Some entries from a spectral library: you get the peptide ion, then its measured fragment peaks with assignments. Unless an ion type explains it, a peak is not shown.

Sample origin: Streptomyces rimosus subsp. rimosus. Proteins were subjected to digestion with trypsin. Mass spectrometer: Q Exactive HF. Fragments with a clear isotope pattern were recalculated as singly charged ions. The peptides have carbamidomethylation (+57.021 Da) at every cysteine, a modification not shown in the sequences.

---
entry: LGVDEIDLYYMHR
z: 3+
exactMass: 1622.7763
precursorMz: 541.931
moz: [136.076,143.117,171.113,175.119,443.218,606.283,769.346,882.433,997.459,1110.546]
ab: [0.823,0.182,0.252,0.912,0.368,0.730,0.667,0.492,1.000,0.294]
ion: ["Imm-Y","a2","b2","y1","y3","y4","y5","y6","y7","y8"]
Probability: 99%

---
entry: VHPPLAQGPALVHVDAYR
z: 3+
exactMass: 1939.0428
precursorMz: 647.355
moz: [136.076,175.119,183.150,209.141,211.145,237.135,282.181,379.235,409.222,507.294,524.249,623.316,760.375,859.445,1140.621,1197.641,1308.679,1325.697,1396.733,1509.817,1606.876,1703.927]
ab: [0.045,0.127,0.048,0.096,0.036,0.292,0.034,0.041,0.119,0.045,0.092,0.134,0.336,0.129,0.129,0.226,0.041,0.052,0.127,0.053,0.186,1.000]
ion: ["Imm-Y","y1","internal PL-CO","a2","internal PL","b2","internal PLA","internal PPLA","y3","internal PPLAQ","y4","y5","y6","y7","y10","y11","y12-NH3","y12","y13","y14","y15","y16"]
Probability: 99%

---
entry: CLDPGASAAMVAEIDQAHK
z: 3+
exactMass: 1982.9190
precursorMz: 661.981
moz: [246.128,274.123,284.173,389.150,483.267,598.294,683.282,701.293,711.381,754.321,772.333,840.422,843.368,911.460,974.404,1010.530,1141.570,1212.605,1595.782]
ab: [0.997,0.292,0.216,0.375,0.210,0.237,0.240,0.187,0.246,0.236,0.186,0.343,0.471,1.000,0.175,0.441,0.329,0.262,0.260]
ion: ["a2","b2","y2","b3","y4","y5","b7-H2O","b7","y6","b8-H2O","b8","y7","b9","y8","b10","y9","y10","y11","y16"]
Probability: 99%

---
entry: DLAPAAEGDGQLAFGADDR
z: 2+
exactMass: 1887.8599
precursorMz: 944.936
moz: [141.103,169.098,175.120,201.087,201.124,229.119,240.135,290.147,300.156,369.179,405.174,533.234,541.229,680.301,751.340,864.424,1049.505,1164.533,1221.556,1350.598,1421.637,1492.675,1589.724]
ab: [0.149,0.349,0.242,0.049,0.311,0.419,0.343,0.388,0.140,0.228,0.065,0.280,0.154,0.363,0.422,0.245,0.478,0.140,0.661,0.488,0.356,0.128,1.000]
ion: ["internal AP-CO","internal AP","y1","internal AE","a2","b2","internal APA","y2","b3","internal PAAE","y3","y5","internal PAAEGD","y6","y7","y8","y10","y11","y12","y13","y14","y15","y16"]
Probability: 99%

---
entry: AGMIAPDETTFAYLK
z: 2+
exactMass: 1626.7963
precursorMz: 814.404
moz: [120.081,147.113,213.088,260.107,302.155,342.130,345.197,373.192,423.263,443.178,494.300,641.368,742.416,843.467,972.508,1087.536,1184.587,1255.625]
ab: [0.068,0.057,0.065,0.437,0.057,0.101,0.148,0.126,0.063,0.067,0.096,0.065,0.064,0.080,0.096,0.115,1.000,0.359]
ion: ["Imm-F","y1","internal PD","b3","internal GMI","internal PDE","a4","b4","y3","internal PDET","y4","y5","y6","y7","y8","y9","y10","y11"]
Probability: 99%